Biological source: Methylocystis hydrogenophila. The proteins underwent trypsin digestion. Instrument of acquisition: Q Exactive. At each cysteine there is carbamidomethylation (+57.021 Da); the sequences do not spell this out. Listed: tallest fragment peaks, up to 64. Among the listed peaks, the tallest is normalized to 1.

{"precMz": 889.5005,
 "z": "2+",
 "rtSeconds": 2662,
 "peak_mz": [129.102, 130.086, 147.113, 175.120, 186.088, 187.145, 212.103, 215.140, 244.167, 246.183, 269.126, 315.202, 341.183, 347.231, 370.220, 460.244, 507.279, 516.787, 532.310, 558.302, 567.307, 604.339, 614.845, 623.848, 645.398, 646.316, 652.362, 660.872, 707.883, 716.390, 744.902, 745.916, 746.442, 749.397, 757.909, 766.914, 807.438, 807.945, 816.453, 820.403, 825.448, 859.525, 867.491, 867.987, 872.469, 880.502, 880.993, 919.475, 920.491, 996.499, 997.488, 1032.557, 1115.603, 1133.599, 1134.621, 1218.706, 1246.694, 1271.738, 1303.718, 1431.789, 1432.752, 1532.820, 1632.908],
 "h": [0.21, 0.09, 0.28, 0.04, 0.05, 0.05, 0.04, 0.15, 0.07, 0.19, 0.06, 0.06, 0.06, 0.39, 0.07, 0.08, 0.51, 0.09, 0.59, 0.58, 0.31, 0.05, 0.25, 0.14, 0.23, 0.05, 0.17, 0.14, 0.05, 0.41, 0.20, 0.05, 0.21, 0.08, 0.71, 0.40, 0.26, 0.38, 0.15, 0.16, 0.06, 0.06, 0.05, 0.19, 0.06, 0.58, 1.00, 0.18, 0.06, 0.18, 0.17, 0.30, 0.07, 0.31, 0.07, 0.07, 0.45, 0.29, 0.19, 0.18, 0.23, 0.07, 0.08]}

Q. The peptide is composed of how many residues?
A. Its length is 16 residues.

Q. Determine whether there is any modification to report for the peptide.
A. No.

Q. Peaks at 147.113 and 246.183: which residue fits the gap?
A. The difference is 99.070, which corresponds to valine (V), residue mass 99.068.

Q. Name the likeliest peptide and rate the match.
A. {"RVNHPSEVLTIGQTVK": 0.99}

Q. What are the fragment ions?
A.
- 147.113: y1
- 246.183: y2
- 347.231: y3
- 532.310: y5
- 645.398: y6
- 746.442: y7
- 859.525: y8
- 1271.738: y12
- 370.220: b3
- 507.279: b4
- 604.339: b5
- 820.403: b7
- 919.475: b8
- 460.244: b8²⁺
- 1032.557: b9
- 516.787: b9²⁺
- 1133.599: b10
- 567.307: b10²⁺
- 1246.694: b11
- 623.848: b11²⁺
- 1303.718: b12
- 652.362: b12²⁺
- 1431.789: b13
- 716.390: b13²⁺
- 1532.820: b14
- 766.914: b14²⁺
- 816.453: b15²⁺
- 129.102: y1-H2O
- 130.086: y1-NH3
- 1115.603: b10-H2O
- 558.302: b10-H2O²⁺
- 614.845: b11-H2O²⁺
- 707.883: b13-NH3²⁺
- 757.909: b14-H2O²⁺
- 807.438: b15-H2O²⁺
- 807.945: b15-NH3²⁺
- 880.502: prec-H2O²⁺
- 880.993: prec-NH3²⁺
- 186.088: int. GQ
- 187.145: int. LT-CO
- 215.140: int. LT

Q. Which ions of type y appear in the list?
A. y1, y2, y3, y5, y6, y7, y8 and y12.